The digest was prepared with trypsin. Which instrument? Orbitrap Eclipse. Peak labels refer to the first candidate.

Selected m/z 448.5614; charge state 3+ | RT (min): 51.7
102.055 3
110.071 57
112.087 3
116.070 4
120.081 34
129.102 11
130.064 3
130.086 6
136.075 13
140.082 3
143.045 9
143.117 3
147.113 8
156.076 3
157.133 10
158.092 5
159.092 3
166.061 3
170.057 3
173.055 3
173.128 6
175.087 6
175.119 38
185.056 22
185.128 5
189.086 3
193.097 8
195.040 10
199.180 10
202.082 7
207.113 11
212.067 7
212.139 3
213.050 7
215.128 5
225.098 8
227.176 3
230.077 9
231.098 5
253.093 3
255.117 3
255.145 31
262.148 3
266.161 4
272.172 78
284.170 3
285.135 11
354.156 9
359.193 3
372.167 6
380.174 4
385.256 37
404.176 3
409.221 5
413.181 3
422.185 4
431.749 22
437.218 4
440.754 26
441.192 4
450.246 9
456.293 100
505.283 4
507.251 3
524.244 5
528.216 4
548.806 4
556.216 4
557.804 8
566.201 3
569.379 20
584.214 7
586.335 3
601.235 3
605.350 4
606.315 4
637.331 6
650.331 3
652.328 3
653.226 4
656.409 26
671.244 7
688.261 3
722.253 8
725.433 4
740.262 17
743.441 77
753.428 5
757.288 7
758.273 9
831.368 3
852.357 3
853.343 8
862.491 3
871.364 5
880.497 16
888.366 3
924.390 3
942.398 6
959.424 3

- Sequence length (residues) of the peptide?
  The peptide is 12 residues long.

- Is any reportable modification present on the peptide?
  No.

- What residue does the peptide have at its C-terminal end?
  R, arginine.

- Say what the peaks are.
  456.293	y4
272.172	y2
743.441	y7
110.071	immonium H
175.119	y1
385.256	y3
120.081	immonium F
255.145	y2-NH3
656.409	y6
440.754	y8^2
431.749	y8-H2O^2
569.379	y5
880.497	y8
285.135	internal-FH
157.133	internal-LA-CO
758.273	b7-NH3
230.077	b2
354.156	internal-SFH-H2O
557.804	y10^2
225.098	internal-HS
584.214	b5-NH3
212.067	b2-H2O
213.050	b2-NH3
671.244	b6-NH3
202.082	a2
757.288	b7-H2O
372.167	internal-SFH
942.398	b9-NH3
158.092	y1-NH3
185.128	internal-LA
871.364	b8-NH3
505.283	y9-H2O^2
725.433	y7-H2O
606.315	y11-NH3^2
959.424	b9
359.193	internal-SSLA
112.087	immonium R-NH3
862.491	y8-H2O
601.235	b5

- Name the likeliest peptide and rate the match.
  DNSFHSSLALPR - 99%

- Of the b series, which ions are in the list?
  b2, b5 and b9.